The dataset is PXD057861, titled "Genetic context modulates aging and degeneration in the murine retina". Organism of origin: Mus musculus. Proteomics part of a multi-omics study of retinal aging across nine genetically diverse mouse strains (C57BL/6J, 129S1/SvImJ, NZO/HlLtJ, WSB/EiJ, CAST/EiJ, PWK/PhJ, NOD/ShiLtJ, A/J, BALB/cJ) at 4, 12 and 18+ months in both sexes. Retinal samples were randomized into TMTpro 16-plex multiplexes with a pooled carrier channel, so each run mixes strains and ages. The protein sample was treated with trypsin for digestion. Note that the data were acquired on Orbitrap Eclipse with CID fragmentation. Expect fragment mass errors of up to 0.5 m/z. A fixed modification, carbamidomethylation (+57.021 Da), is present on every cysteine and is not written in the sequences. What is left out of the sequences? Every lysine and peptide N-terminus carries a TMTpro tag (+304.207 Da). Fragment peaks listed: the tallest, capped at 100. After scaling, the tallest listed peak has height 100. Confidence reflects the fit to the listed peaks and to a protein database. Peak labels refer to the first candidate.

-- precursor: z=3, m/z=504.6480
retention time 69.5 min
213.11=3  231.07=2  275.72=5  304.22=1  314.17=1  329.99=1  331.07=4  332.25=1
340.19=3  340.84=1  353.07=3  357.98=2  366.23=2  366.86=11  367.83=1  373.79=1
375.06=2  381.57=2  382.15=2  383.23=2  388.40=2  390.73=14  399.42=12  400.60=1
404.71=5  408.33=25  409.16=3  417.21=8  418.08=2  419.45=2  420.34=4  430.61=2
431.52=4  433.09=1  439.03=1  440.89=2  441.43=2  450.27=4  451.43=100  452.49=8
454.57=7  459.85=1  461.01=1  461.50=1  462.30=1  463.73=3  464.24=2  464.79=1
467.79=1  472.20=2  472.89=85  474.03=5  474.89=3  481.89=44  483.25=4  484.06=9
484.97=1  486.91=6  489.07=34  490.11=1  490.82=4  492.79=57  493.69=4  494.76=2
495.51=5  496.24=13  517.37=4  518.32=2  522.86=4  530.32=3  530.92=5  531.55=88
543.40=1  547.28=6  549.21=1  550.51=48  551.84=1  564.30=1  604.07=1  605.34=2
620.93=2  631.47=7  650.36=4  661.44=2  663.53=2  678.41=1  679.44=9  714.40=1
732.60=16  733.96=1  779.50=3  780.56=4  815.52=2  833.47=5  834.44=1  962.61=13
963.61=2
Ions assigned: 451.43 y1, 550.51 y2, 275.72 y2^2, 679.44 y3, 780.56 y4, 390.73 y4^2, 631.47 b3, 732.60 b4, 366.86 b4^2, 962.61 b6, 481.89 b6^2, 531.55 b7^2, 489.07 y6-H2O^2, 408.33 b5-H2O^2, 472.89 b6-H2O^2, 452.49 y1 M+1, 963.61 b6 M+1
Suggested sequence: VNITTEVK
How sure: secure
Mods: only the fixed ones | Molecular formula: C55[13C]14H120N12[15N]4O20 | Error: +0.4 ppm | Matched intensity: 65% | Protein: Elongation factor 1-alpha 2 (Eef1a2, P62631) | Specificity: one end was not made by the enzyme | Order taken from the database: V1-I3